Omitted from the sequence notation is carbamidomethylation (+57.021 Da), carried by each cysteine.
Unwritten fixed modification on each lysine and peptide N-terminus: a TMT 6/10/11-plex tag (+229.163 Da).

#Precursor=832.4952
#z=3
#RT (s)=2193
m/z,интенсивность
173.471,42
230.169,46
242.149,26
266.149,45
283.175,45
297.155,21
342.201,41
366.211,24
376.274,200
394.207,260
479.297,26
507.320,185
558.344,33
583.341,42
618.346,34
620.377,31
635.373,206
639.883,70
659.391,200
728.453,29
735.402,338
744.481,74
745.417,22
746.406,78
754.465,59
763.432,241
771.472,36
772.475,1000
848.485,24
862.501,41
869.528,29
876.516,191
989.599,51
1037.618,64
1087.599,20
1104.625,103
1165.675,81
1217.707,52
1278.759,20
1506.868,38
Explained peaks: 772.475 b5 | 394.207 PPAQ internal | 763.432 y4 | 635.373 y3 | 659.391 b4 | 376.274 y1 | 876.516 y5 | 507.320 y2 | 1104.625 y7 | 1165.675 b9 | 746.406 y4-NH3 | 744.481 a5 | 1037.618 b8 | 754.465 b5-H2O | 1217.707 y8 | 989.599 y6 | 230.169 cleaved tag | 266.149 PPA internal | 862.501 y13++ | 342.201 LLD internal | 1506.868 b12 | 618.346 y3-NH3 | 558.344 b3 | 620.377 PPAQLL internal | 869.528 b6 | 242.149 QL internal | 745.417 y4-H2O | 297.155 PAQ internal | 1087.599 y7-NH3 | 1278.759 b10
Likeliest peptide: TLNTLPPAQLLDILQQMK
ID confidence: 99%
Competing matches: n/a
Chemical formula: C107[13C]8H197N25[15N]2O31S | Calculated mass: 2494.4599 Da | Mass error: +1.6 ppm | Share of listed intensity explained: 84% | Backbone bonds with an ion: 14 of 17 | Protein match: Putative polyadenylation factor (CTHT_0057470, G0SCJ6) | Order taken from the database: T1-N3, P7-A8

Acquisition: Taxon: Thermochaetoides thermophila. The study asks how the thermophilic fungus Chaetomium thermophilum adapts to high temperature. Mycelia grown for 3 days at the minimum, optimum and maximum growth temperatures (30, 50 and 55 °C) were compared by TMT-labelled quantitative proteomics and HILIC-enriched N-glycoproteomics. Protease for the digest: trypsin. Instrument: Q Exactive Plus (fragmentation by HCD).